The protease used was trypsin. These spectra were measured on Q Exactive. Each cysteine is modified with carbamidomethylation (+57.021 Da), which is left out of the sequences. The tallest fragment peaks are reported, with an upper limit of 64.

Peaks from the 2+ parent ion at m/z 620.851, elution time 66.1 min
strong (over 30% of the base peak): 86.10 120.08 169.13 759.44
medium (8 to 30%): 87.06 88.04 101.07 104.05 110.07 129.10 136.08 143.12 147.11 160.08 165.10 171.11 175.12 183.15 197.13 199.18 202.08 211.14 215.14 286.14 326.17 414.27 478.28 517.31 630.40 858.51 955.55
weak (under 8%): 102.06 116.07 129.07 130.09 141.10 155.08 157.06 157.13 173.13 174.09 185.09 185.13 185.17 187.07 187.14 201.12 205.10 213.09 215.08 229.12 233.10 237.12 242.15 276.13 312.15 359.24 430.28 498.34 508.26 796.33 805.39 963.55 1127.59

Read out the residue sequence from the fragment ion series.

With m/z 620.851 and charge 2+, the precursor has a neutral mass of 1239.687 Da.

y ions, from the C-terminus, starting at water plus a proton (19.018):
y1 175.12: +156.10 = R
y3 359.24: +184.12 = a gap that may be A + L/I (this step gives no order)
y4 430.28: +71.04 = A
y5 517.31: +87.03 = S
y6 630.40: +113.09 = L/I
y7 759.44: +129.04 = E
y8 858.51: +99.07 = V
y9 955.55: +97.04 = P
y11 1127.59: +172.04 = a gap that may be D + G (this step gives no order)
From the last y ion up to MH+: 113.10 = L/I

The b ions, taken from the N-terminus, build up from a proton (1.007):
b2 171.11: +170.10 = a gap that may be A + V, or G + L/I (this step gives no order)
b3 286.14: +115.03 = D

The complement of y 1127.59 lies 57.00 from b 171.11: G

Together the steps give LGDPVELSA(184.12 Da)R, with each open stretch written as its mass. L = Leu or Ile.

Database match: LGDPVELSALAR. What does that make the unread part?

184.12 = LA (calculated 184.121)
The peptide's calculated mass is 1239.682 Da.

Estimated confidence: high, 99%
Identified fragments:
m/z 175.12: y1
m/z 359.24: y3
m/z 430.28: y4
m/z 517.31: y5
m/z 630.40: y6
m/z 759.44: y7
m/z 858.51: y8
m/z 955.55: y9
m/z 478.28: y9^2+
m/z 1127.59: y11
m/z 171.11: b2
m/z 286.14: b3
m/z 143.12: a2
m/z 326.17: int(PVE)
m/z 86.10: immonium L/I
m/z 88.04: immonium D
m/z 102.06: immonium E